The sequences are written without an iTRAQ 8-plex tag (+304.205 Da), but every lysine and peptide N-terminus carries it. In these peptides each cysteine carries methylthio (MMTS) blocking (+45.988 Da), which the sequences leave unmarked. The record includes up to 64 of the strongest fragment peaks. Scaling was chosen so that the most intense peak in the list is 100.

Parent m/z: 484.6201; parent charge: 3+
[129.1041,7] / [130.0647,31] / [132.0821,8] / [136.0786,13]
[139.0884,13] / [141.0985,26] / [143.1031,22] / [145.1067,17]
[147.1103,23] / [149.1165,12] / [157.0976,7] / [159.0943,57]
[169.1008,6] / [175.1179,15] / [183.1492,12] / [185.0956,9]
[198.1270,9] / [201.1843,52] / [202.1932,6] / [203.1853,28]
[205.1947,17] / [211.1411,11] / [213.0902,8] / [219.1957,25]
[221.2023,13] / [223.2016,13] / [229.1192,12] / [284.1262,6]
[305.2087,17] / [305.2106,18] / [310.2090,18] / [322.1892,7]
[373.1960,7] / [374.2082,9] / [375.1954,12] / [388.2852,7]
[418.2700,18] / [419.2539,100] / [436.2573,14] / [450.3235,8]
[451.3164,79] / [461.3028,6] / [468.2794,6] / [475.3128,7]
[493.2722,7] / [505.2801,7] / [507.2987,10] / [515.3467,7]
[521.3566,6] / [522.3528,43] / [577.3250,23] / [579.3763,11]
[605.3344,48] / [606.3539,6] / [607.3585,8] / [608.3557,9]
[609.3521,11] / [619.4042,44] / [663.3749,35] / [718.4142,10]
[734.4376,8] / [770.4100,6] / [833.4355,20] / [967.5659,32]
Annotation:
451.3164 → y1
522.3528 → y2
619.4042 → y3
310.2090 → y3++
734.4376 → y4
419.2539 → b1
605.3344 → b2
718.4142 → b3
833.4355 → b4
159.0943 → imm W
305.2106 → tag ion
Assignment: NWLDPAK (99%)
Molecular formula: C53[13C]14H106N16[15N]2O17
Calculated mass: 1450.8394 Da
Share of listed intensity explained: 38%
Backbone bonds with an ion: 6 of 6
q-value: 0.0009
Order taken from the database: none

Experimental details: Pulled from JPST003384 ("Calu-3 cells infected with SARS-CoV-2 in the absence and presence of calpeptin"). Source organism: Homo sapiens. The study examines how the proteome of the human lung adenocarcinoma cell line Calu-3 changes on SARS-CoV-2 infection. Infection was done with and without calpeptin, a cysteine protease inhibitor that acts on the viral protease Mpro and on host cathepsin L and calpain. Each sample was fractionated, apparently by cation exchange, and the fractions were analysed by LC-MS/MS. Experimental condition: strain: Calu-3; material: cells. The protein sample was treated with trypsin for digestion. The spectra were recorded on TripleTOF 5600.